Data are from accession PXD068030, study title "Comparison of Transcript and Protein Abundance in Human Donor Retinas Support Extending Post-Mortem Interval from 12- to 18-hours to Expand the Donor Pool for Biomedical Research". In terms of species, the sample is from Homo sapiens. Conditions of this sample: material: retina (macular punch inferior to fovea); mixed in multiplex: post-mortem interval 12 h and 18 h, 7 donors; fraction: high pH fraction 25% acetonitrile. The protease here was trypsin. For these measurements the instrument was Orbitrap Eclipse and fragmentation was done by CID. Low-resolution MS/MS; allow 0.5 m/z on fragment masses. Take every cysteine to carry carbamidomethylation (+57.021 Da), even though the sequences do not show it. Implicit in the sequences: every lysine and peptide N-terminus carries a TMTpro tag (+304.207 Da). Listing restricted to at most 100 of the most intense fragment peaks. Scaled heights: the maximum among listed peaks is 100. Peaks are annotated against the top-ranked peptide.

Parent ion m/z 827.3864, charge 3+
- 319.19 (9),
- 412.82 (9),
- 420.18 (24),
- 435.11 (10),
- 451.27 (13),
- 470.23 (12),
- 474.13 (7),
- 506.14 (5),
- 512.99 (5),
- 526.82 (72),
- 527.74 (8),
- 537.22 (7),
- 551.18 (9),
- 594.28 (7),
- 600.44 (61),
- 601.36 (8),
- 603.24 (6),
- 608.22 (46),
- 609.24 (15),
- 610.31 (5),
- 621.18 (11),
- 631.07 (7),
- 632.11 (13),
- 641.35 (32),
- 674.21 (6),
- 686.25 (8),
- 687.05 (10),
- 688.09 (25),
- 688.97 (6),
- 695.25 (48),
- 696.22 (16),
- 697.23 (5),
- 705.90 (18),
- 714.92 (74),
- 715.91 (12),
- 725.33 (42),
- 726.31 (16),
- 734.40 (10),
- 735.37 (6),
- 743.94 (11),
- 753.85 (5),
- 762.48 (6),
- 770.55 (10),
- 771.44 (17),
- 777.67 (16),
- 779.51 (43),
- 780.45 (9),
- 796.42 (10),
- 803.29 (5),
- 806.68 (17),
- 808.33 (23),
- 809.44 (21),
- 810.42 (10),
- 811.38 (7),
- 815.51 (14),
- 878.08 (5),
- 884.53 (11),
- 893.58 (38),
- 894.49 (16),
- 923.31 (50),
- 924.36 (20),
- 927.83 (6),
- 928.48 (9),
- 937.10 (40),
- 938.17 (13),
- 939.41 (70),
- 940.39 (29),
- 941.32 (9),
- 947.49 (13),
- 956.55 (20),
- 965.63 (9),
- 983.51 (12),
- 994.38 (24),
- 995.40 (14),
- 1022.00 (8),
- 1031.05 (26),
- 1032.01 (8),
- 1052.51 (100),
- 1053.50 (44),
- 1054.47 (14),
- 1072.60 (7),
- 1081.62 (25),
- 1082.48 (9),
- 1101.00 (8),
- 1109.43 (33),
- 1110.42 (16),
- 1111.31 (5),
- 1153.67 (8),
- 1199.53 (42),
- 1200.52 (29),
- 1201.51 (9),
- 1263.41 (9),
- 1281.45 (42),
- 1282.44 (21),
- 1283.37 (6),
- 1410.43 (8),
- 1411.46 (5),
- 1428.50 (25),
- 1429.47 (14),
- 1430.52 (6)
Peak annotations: y3+ +GSR 319.19, y4+ +T 420.18, y5+ +M 551.18, y6+ +G 608.22, y7+ +S 695.25, y8+ +L 808.33, y9+ +D 923.31, y10+ +A 994.38, y11+ +D 1109.43, y13+ +N(+0.98)G 1281.45, y13++ 641.35, y14+ +F 1428.50, y14++ 714.92, y15++ +I 771.44, b2+ +TM 537.22, b3+ +G 594.28, b4+ +M 725.33, b6+ +VD 939.41, b7+ +I 1052.51, b7++ 526.82, b8+ +F 1199.53, b8++ 600.44, b10++ +N(+0.98)G 686.25, b11++ +D 743.94, b12++ +A 779.51, b14++ +DL 893.58, b15++ +S 937.10, b16++ +G 965.63, b17++ +M 1031.05, b18++ +T 1081.62, b20++ +GS 1153.67, y14-H2O++ 705.90, y15-H2O++ 762.48, b14-H2O++ 884.53, b15-H2O++ 927.83, b16-H2O++ 956.55, b17-H2O++ 1022.00, b18-H2O++ 1072.60, b19-H2O++ 1101.00, a5+ 796.42, y6+ 13C 609.24, y7+ 13C 696.22, b4+ 13C 726.31, y9+ 13C 924.36, b6+ 13C 940.39, y10+ 13C 995.40, b7+ 13C 1053.50, y11+ 13C 1110.42, b8+ 13C 1200.52, y13+ 13C 1282.44, y14+ 13C 1429.47
Top hit: TMGMVDIFN(+0.98)GDADLSGMTGSR (90%)
Mods: deamidation on N9; Molecular formula: C96[13C]7H167N25[15N]2O37S3; Error: +0.8 ppm; Bonds covered: 16 of 20; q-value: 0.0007; Residues whose order the peaks leave open: T1-M2, V5-D6, N9-G10, G19-S20